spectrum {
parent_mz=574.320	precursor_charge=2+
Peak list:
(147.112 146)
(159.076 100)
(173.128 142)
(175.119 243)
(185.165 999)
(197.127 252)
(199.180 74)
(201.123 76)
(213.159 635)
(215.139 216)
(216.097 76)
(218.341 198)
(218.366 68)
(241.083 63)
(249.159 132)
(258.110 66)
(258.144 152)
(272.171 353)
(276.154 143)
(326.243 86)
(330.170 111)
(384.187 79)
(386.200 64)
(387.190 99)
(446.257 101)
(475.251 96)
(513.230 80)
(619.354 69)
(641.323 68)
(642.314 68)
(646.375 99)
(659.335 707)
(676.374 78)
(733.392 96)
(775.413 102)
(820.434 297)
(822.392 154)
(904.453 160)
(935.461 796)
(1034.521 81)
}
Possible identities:
1. LVLYPSAQEK [near certain, 99%]
Chemical formula: C53H86N12O16; Calculated monoisotopic mass: 1146.6285 Da; Matched intensity: 50%; Cleavages seen: 6 of 9; Organism: Homo sapiens
Ion assignments:
147.112 y1
159.076 int SA
185.165 a2
213.159 b2
258.110 int QE
258.144 y2-H2O
276.154 y2
326.243 b3
330.170 y6++
384.187 int PSAQ
386.200 y3-H2O
387.190 y3-NH3
475.251 y4
513.230 int PSAQE
641.323 y6-H2O
659.335 y6
822.392 y7

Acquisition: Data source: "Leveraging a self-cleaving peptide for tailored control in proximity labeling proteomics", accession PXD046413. Species sampled: Homo sapiens. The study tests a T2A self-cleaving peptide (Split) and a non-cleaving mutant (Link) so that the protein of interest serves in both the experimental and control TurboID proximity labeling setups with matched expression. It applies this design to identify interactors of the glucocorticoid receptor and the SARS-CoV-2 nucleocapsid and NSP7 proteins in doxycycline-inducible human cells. Conditions of this sample: material: cells; extract: streptavidin pull-down of biotinylated proteins. Proteins were cut into peptides with trypsin. The experiment used Q Exactive HF as its mass spectrometer. Fragments with a clear isotope pattern were recalculated as singly charged ions.